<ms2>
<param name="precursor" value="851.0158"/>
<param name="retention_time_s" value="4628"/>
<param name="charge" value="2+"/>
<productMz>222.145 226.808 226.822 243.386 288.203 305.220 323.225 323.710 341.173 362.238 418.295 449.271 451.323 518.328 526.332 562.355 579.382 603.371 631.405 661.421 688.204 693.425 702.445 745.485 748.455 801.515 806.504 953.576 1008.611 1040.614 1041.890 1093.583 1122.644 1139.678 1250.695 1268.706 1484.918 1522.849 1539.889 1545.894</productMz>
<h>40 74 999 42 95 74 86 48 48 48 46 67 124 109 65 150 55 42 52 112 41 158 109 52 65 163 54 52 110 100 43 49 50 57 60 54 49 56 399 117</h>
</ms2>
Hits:
1. (+304.21)-GSIVSFINQK(+304.21) (prob. 0.99)
PTMs: a TMTpro tag on the N-terminus and a TMTpro tag on K10; Molecular formula: C65[13C]14H131N15[15N]4O21; Error: +3.1 ppm; Bonds covered: 9 of 9; Precursor neutral mass: 1700.017 Da
Annotation: 362.238 = b1; 449.271 = b2; 451.323 = y1; 562.355 = b3; 579.382 = y2; 661.421 = b4; 693.425 = y3; 748.455 = b5; 806.504 = y4; 953.576 = y5; 1008.611 = b7; 1040.614 = y6; 1122.644 = b8; 1139.678 = y7

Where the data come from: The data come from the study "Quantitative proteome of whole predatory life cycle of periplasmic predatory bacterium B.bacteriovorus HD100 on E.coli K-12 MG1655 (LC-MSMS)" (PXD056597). The sample derives from Bdellovibrio bacteriovorus HD100. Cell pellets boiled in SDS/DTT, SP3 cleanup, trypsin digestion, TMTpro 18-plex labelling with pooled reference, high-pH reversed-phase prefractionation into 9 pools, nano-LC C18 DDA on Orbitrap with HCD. Experimental condition: strain: HD100 and K-12 MG1655; material: cell pellet; genotype: wild type; medium: Ca/HEPES buffer. The protease here was trypsin. Instrument used: Orbitrap Fusion Lumos.